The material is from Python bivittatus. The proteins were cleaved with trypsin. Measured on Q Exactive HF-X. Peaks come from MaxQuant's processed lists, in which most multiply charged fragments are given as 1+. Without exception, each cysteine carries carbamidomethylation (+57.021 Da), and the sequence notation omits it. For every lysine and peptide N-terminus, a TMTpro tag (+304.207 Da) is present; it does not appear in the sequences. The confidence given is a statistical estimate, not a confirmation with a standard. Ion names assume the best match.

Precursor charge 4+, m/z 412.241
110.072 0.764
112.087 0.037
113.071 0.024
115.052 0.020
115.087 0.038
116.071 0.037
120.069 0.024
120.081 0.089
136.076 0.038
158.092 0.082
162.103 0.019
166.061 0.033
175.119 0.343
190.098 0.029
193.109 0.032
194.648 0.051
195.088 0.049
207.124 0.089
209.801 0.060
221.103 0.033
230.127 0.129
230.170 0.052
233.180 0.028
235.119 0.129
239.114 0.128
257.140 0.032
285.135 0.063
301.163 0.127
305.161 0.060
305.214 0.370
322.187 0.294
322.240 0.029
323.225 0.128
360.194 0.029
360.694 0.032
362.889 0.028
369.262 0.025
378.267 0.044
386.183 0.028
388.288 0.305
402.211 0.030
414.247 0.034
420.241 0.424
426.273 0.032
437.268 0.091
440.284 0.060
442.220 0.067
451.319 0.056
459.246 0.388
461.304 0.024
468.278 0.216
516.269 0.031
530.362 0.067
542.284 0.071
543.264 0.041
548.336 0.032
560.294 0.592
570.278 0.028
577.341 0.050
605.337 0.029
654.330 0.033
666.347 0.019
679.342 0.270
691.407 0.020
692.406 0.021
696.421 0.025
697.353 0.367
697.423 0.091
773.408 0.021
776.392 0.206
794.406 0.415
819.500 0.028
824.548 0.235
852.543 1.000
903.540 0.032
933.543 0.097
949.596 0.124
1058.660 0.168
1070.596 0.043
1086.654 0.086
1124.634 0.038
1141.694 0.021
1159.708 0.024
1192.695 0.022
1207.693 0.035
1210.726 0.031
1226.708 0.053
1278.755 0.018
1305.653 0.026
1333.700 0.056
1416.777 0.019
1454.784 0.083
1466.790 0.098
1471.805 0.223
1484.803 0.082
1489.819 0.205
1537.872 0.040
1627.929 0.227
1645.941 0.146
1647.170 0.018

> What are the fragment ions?
852.543 -> b2; 110.072 -> Imm-H; 560.294 -> y4; 420.241 -> b1; 794.406 -> y6; 459.246 -> y3; 305.214 -> whole tag; 697.353 -> y5; 175.119 -> y1; 322.187 -> y2; 679.342 -> y5-H2O; 824.548 -> a2; 776.392 -> y6-H2O; 1058.660 -> a4; 1645.941 -> parent; 235.119 -> PH internal; 230.127 -> y3 2+; 239.114 -> HT internal; 949.596 -> b3; 120.081 -> Imm-F; 207.124 -> PH-CO internal; 1086.654 -> b4; 158.092 -> y1-NH3; 542.284 -> y4-H2O; 530.362 -> KP internal; 442.220 -> y3-NH3; 285.135 -> HF internal; 305.161 -> y2-NH3; 1226.708 -> y7; 543.264 -> y4-NH3; 112.087 -> Imm-R-NH3; 221.103 -> HT-H2O internal; 257.140 -> HF-CO internal; 386.183 -> THF internal; 362.889 -> b4 3+

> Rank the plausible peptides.
DKPHTHFR (99%)

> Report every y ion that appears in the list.
y1, y2, y3, y4, y5, y6 and y7.

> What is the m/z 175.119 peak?
m/z 175.119, ion y1, the last residue (R), charge 1+.